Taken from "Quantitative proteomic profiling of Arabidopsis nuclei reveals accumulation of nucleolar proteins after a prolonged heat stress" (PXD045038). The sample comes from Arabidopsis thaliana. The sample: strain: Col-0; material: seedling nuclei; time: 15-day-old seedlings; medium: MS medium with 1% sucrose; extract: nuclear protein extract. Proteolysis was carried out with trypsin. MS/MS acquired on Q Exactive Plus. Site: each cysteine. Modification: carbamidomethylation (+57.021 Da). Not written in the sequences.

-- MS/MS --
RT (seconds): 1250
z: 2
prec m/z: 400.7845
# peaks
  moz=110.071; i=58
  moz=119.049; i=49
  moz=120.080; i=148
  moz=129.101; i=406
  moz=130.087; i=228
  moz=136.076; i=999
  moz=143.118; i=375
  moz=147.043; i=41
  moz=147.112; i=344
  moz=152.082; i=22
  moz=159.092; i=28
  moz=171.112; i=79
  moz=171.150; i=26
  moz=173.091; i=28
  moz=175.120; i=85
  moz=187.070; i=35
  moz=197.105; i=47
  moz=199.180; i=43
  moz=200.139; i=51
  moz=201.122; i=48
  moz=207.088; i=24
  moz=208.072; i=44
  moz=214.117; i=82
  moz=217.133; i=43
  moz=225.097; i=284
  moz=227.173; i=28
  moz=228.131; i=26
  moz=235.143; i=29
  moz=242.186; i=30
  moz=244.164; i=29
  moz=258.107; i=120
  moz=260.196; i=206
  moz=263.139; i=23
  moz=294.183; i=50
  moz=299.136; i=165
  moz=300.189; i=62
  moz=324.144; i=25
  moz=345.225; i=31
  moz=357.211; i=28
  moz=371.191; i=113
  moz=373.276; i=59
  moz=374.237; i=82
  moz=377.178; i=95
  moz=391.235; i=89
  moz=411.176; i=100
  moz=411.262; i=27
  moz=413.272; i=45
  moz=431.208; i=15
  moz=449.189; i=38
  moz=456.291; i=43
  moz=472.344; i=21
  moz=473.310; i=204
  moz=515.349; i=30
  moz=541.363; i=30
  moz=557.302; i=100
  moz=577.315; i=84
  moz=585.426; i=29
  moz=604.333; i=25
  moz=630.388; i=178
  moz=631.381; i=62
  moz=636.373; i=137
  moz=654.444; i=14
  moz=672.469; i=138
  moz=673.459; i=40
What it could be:
  KSLVLLK, 99%
Monoisotopic mass: 799.5531 Da
Error: +1.6 ppm
Share of listed intensity explained: 24%
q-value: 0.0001
Neutral mass: 799.554 Da
Stretches of unproven order: none
Fragment matches: y1 (147.112), y2 (260.196), y3 (373.276), y4 (472.344), y5 (585.426), y6 (672.469), b5 (541.363), b6 (654.444), y1-H2O (129.101), y1-NH3 (130.087), b4-NH3 (411.262)